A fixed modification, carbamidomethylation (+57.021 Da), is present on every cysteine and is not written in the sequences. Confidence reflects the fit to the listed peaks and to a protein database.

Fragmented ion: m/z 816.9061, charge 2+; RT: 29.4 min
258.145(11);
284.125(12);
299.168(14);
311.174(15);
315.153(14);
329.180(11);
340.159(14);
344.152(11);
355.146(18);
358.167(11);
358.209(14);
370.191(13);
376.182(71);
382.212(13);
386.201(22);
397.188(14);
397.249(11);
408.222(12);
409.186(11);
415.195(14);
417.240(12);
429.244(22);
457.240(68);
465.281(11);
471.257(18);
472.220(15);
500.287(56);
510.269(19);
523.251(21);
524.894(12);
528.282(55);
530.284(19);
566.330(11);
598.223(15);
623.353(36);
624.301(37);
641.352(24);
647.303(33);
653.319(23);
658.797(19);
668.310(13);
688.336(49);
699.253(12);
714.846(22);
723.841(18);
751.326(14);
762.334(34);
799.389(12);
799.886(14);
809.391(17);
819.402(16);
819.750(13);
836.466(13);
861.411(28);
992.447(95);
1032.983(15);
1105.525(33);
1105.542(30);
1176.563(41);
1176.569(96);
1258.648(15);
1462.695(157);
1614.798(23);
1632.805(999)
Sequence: GISAGAALMVDRDNDK
Reliability: very high
PTMs: none
Calculated mass: 1631.7937 Da
Matched intensity: 74%
Backbone bonds with an ion: 11 of 15
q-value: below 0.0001
Protein match: DNA-directed RNA polymerase subunit omega (rpoZ, B8H618)
Location: 29-44
Neutral mass: 1631.798 Da
Marked peaks:
b3	258.145
b4-H2O	311.174
b4	329.180
y3-H2O	358.167
a5	358.209
y3	376.182
b5	386.201
a6	429.244
b6	457.240
b7-H2O	510.269
b7	528.282
b8-H2O	623.353
y11++	624.301
b8	641.352
y5	647.303
y13++	688.336
y6	762.334
y7	861.411
y8	992.447
y9	1105.525
y10	1176.569
y14	1462.695
prec	1632.805

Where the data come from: The sample comes from Caulobacter vibrioides NA1000. Enzymatic digestion was performed using trypsin. MS instrument: timsTOF Pro.